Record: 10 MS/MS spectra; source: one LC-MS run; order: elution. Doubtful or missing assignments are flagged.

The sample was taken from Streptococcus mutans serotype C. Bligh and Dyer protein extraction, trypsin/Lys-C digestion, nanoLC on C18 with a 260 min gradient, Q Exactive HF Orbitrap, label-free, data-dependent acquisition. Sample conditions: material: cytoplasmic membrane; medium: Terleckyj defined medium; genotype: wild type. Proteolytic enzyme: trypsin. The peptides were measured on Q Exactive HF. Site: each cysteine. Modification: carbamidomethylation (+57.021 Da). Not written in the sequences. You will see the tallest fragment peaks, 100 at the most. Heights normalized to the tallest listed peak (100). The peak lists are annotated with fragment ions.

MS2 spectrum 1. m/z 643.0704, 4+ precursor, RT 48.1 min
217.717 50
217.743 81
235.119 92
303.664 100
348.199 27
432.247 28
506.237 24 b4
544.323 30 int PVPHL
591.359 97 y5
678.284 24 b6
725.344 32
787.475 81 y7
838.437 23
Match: RAYDGDKGPNTGGMGAYAPVPHLPK [60%]

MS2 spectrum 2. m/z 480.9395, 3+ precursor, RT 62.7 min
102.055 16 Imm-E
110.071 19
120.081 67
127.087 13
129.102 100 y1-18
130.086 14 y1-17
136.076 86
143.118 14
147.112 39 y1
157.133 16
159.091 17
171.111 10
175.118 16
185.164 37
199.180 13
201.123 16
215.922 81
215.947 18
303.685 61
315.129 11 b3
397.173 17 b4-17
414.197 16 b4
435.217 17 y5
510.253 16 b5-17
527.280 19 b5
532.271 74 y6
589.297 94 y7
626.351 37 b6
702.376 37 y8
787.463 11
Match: QGEVLVIIGPSGSGK [99%]
Modified residues: none
Matched intensity: 50%
Order not fixed by the main ion series: Q1-E3, S11-G14

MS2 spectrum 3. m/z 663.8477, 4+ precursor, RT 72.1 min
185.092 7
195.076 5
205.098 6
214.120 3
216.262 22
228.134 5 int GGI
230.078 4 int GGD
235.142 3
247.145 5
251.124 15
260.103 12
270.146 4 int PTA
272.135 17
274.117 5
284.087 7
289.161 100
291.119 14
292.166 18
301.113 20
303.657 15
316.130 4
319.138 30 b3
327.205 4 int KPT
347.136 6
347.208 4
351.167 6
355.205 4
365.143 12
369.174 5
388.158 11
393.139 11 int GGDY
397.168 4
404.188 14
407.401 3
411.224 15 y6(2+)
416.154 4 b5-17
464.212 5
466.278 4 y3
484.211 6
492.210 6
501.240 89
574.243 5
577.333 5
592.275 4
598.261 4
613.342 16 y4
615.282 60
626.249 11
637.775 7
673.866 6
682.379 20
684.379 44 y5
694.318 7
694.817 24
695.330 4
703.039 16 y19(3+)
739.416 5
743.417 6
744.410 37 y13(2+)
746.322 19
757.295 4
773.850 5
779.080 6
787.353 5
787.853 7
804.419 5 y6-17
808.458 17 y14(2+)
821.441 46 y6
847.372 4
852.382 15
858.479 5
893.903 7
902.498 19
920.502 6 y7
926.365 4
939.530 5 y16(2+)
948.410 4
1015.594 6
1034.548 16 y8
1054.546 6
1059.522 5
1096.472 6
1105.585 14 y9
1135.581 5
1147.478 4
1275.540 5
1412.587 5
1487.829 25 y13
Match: NGFGGIGGDYVKPTALANVHAFYKR [99%]
Modified residues: none
Matched intensity: 30%
Order not fixed by the main ion series: N1-F3, G4-I6, G7-D9, Y10-V11, P13-L16, Y23-R25
Likely co-fragmented peptide: YKGLGEMDDHQLWETTMNPDNR/4 at m/z 663.30, with y2 289.161, b2 292.166, y3 404.188, y4 501.240, y5 615.282, y6 746.322, y7 847.372

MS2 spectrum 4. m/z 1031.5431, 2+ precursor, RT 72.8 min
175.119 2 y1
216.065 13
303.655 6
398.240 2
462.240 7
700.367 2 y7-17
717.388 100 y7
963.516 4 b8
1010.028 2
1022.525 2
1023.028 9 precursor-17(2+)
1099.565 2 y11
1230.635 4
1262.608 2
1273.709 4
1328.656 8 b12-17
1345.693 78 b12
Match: RLTQMGIYPAVDPLASSSR [60%]

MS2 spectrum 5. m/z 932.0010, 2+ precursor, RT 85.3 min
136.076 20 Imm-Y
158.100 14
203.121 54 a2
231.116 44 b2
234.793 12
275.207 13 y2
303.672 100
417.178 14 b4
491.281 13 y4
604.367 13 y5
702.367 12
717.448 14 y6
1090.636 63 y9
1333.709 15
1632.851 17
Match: MVADLENPYLLITDKK [90%]
Modified residues: none
Matched intensity: 59%
Order not fixed by the main ion series: M1-V2, A3-D4, L5-N7, P8-L10, T13-D14

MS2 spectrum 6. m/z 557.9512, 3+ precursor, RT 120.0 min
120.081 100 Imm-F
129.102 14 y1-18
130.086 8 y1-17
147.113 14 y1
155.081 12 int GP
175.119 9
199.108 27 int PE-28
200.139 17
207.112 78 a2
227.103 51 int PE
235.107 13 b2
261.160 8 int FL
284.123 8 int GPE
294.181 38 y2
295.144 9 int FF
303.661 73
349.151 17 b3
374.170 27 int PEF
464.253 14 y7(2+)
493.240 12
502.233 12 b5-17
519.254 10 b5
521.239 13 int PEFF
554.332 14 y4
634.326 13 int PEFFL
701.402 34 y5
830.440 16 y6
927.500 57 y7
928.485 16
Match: SFNLGPEPEFFLFK [99%]
Modified residues: none
Matched intensity: 83%
Order not fixed by the main ion series: S1-F2, L4-G5, P6-E7, F11-L12

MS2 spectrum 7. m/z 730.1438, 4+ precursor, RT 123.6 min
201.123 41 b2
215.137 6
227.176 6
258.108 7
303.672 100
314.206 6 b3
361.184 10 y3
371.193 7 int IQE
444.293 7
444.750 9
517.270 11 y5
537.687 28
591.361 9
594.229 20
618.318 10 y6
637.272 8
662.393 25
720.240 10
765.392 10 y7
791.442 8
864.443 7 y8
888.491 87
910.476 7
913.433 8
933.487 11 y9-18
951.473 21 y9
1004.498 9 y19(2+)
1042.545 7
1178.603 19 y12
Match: TVLIQELIHNIAQEHGGISVFTGVGER [90%]
Modified residues: none
Matched intensity: 31%
Order not fixed by the main ion series: T1-V2, I4-I8, H9-H15, G16-I18, G23-V24, G25-R27

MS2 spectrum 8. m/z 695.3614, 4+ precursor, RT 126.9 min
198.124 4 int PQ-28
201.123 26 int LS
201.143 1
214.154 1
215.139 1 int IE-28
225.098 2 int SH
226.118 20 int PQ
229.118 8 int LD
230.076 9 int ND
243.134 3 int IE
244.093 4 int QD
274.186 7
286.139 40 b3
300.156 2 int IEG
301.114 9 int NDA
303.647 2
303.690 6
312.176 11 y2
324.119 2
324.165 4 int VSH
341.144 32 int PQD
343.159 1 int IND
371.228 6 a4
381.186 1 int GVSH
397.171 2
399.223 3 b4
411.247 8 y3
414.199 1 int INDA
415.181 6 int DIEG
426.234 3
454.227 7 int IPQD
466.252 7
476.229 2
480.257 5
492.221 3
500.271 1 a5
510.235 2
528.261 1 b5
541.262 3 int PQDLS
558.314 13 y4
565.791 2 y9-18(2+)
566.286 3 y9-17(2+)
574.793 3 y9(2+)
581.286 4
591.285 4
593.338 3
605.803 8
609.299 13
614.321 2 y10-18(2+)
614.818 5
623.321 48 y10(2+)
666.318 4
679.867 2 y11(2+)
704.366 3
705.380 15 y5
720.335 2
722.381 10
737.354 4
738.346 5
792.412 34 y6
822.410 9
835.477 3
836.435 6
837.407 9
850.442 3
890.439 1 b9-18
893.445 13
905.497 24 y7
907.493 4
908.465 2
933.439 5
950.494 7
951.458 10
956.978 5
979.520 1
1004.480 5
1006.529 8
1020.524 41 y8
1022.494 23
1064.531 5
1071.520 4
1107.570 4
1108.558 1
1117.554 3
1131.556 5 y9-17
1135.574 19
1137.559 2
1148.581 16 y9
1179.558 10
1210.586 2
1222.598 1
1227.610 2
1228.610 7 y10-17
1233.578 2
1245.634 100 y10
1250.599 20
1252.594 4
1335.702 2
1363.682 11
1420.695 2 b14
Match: GLDIEGVSHVINDAIPQDLSFFVHR [99%]
Modified residues: none
Matched intensity: 63%
Order not fixed by the main ion series: G1-D3, G6-A14, H24-R25

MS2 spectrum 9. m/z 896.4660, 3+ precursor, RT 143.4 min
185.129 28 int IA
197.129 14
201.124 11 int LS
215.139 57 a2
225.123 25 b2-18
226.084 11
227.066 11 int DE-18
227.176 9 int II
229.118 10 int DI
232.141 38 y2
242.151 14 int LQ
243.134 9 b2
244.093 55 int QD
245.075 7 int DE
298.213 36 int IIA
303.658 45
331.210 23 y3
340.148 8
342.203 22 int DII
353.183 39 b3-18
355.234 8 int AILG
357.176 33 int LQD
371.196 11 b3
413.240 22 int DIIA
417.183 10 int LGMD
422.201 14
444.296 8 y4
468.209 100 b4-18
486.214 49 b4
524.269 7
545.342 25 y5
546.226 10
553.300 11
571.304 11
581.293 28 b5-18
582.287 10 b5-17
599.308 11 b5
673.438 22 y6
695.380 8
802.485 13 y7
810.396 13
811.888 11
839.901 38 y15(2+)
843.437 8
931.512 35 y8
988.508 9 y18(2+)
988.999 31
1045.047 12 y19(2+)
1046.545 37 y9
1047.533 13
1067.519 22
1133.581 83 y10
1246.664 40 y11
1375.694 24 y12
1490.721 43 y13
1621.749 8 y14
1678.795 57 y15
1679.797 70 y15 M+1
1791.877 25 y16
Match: ELQDIIAILGMDELSDEEKTLVGR [99%]
Modified residues: none
Matched intensity: 84%
Order not fixed by the main ion series: E1-L2, A7-I8, G23-R24

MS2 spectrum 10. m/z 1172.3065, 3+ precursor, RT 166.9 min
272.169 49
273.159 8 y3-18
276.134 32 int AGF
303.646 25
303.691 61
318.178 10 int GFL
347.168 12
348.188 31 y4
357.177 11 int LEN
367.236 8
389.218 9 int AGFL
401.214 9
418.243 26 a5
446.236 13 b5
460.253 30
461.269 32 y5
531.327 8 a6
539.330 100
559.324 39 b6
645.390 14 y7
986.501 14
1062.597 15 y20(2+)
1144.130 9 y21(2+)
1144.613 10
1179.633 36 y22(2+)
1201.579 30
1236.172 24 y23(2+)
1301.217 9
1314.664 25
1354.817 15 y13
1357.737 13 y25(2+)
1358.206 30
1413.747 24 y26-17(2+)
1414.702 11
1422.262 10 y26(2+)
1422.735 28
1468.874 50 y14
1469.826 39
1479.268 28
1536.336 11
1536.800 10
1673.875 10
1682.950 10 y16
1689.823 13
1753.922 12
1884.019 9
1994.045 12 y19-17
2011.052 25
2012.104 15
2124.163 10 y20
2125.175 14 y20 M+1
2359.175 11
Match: AVAGFLLENEIAYIQEAVDNPVRPFIAILGGSK [90%]
Modified residues: none
Matched intensity: 43%
Order not fixed by the main ion series: A1-F5, N9-E10, I14-A17, V18-D19, P21-I26, A27-I28, G30-K33